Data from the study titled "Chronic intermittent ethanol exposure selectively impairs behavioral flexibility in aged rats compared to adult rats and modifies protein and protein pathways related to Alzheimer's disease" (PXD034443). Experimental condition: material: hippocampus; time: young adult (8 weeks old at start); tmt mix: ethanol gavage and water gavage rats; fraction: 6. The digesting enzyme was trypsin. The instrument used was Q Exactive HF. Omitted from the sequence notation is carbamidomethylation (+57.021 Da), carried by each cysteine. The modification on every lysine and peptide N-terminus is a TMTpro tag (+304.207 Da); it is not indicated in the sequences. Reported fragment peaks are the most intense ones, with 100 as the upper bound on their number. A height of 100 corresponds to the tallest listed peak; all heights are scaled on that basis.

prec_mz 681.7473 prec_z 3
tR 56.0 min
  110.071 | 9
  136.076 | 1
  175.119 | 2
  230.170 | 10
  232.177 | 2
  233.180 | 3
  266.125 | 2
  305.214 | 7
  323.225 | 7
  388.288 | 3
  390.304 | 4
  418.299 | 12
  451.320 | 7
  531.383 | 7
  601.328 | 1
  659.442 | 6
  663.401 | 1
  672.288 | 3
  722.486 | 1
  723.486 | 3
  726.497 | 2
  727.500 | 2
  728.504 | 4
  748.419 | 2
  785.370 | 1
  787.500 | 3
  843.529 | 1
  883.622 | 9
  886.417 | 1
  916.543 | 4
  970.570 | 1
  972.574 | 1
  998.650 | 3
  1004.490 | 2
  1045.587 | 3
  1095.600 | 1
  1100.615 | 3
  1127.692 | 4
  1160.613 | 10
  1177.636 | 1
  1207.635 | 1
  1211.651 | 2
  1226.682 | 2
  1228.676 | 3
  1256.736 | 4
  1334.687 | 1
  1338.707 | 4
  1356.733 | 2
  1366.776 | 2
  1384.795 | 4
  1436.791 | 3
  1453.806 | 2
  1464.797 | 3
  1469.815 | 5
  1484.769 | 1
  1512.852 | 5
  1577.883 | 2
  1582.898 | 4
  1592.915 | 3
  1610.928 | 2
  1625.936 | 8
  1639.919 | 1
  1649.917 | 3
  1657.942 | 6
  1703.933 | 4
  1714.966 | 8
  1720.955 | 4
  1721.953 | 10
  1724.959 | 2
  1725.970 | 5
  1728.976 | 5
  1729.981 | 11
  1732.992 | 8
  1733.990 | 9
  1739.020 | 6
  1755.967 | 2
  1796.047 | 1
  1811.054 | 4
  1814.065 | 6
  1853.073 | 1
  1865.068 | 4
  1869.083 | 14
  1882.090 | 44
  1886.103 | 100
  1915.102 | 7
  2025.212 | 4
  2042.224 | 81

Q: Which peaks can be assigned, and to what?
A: whole tag (305.214), a1+ (390.304), b1+ (418.299), y1+ (451.320), b2+ (531.383), b3+ (659.442), y7-NH3++ (748.419), b4+ (787.500), y2+ (883.622), b5+ (916.543), y3+ (998.650), b6+ (1045.587), y4+ (1127.692), b7+ (1160.613), y5+ (1256.736), y6-H2O+ (1366.776), y6+ (1384.795), y7+ (1512.852), b8+ (1592.915), y8+ (1625.936)

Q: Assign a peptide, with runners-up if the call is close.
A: LLQQEEDKK 0.99

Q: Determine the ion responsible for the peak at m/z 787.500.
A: m/z 787.500 corresponds to b4+, i.e. the first 4 residues (LLQQ), charge 1+.

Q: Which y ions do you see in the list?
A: y1, y2, y3, y4, y5, y6, y7 and y8.

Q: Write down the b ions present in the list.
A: b1, b2, b3, b4, b5, b6, b7 and b8.

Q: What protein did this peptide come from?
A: Cytoplasmic dynein 2 heavy chain 1 (Dync2h1, Q9JJ79), residues 3421 to 3429.